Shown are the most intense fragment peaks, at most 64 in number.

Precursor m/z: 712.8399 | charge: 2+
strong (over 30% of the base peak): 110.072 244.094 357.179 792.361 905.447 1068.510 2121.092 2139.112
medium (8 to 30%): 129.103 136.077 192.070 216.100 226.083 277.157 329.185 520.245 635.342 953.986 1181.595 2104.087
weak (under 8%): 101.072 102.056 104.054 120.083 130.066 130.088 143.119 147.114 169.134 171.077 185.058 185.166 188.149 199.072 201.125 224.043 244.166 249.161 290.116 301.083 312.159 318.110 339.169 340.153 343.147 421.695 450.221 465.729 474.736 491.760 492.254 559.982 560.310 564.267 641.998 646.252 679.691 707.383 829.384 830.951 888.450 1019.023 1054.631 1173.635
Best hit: NELYLPMNSTDK
Confidence: 99%
Molecular formula: C61H97N15O22S; Theoretical neutral mass: 1423.6653 Da; Error: -0.1 ppm; Matched intensity: 63%; Backbone bonds with an ion: 7 of 11; Organism: Bacillus subtilis; Observed mass: 1423.665 Da
Marked peaks: 147.11 [y1] | 450.22 [y4] | 564.27 [y5] | 792.36 [y7] | 905.45 [y8] | 1068.51 [y9] | 1181.60 [y10] | 244.09 [b2] | 357.18 [b3] | 520.25 [b4] | 129.10 [y1-H2O] | 130.09 [y1-NH3] | 226.08 [b2-H2O] | 339.17 [b3-H2O] | 340.15 [b3-NH3] | 216.10 [a2] | 329.19 [a3] | 249.16 [int LY-CO] | 277.16 [int LY] | 343.15 [int PMN] | 646.25 [int PMNSTD] | 102.06 [Imm-E] | 104.05 [Imm-M] | 136.08 [Imm-Y]

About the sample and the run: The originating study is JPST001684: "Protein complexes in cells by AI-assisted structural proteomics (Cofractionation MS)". The sample material stems from Bacillus subtilis subsp. subtilis str. 168. Recorded for this sample: strain: 168. Proteins were subjected to digestion with trypsin. Measurements were performed with Q Exactive as the instrument.